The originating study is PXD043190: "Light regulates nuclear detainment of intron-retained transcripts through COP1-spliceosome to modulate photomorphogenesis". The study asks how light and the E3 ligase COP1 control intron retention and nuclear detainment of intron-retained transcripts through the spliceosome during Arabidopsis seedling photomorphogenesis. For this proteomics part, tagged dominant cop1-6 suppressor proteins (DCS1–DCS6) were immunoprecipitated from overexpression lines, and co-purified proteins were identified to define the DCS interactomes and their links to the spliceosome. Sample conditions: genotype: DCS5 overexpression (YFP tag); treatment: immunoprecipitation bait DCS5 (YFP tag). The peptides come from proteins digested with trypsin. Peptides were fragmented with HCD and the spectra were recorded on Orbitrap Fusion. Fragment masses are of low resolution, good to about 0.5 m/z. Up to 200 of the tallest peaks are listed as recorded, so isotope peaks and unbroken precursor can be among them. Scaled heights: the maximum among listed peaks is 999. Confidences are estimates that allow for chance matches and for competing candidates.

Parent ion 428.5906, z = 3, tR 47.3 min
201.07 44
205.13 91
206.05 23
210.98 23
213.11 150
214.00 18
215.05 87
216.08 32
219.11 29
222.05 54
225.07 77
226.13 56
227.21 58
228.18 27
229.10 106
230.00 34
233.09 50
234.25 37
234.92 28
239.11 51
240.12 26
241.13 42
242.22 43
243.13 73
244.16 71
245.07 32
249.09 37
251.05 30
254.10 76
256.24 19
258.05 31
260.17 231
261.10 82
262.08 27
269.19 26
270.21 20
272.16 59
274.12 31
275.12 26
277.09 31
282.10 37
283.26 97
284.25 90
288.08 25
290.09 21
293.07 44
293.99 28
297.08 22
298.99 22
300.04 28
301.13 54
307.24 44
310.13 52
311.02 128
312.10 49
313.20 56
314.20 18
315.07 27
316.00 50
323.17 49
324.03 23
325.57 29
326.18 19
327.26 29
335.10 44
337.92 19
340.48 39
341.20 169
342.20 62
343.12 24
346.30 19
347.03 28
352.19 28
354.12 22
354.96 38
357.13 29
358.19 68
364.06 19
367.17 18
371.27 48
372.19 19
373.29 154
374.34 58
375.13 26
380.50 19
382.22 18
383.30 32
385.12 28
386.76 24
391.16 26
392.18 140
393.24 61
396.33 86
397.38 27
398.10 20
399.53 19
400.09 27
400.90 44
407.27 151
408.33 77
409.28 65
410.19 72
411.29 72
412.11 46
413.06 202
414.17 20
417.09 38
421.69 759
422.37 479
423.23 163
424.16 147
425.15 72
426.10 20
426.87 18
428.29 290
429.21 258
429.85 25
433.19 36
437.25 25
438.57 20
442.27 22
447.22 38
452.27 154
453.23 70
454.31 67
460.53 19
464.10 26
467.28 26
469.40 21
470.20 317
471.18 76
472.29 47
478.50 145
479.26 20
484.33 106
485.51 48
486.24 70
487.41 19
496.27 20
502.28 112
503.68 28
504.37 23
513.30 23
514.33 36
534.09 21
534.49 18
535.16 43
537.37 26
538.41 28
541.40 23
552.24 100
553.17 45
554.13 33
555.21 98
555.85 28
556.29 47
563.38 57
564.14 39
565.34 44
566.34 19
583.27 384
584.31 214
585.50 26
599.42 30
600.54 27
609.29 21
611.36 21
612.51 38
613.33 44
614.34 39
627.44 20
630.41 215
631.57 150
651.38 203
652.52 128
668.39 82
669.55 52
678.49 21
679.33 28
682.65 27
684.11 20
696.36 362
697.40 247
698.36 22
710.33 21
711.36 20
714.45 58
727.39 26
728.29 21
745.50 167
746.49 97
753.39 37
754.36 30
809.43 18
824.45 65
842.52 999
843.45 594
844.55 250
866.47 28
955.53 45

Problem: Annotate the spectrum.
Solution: 842.52 [y7+]; 421.69 [y7++]; 843.45 [y7+ isotope]; 260.17 [y2+]; 630.41 [y5+]; 745.50 [y6+]; 373.29 [y3+]; 478.50 [y8++]; 392.18 [b8++]; 502.28 [y4+]; 484.33 [y4-H2O+]; 746.49 [y6+ isotope]; 442.27 [b5+]

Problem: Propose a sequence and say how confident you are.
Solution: GTGLIPDKEILK
Probability: 0.99
Not ruled out: none in contention

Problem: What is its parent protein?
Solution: S-adenosylmethionine synthase 2 (SAM2, P17562), residues 324 to 335; it is shared, with other genes numbering 2.

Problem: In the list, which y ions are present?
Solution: y2, y3, y4, y5, y6, y7 and y8.

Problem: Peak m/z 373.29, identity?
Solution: The annotation at m/z 373.29 is y3+, which stands for the last 3 residues (ILK), charge 1+.

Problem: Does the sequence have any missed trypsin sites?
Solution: 1; cleavage was missed after K8.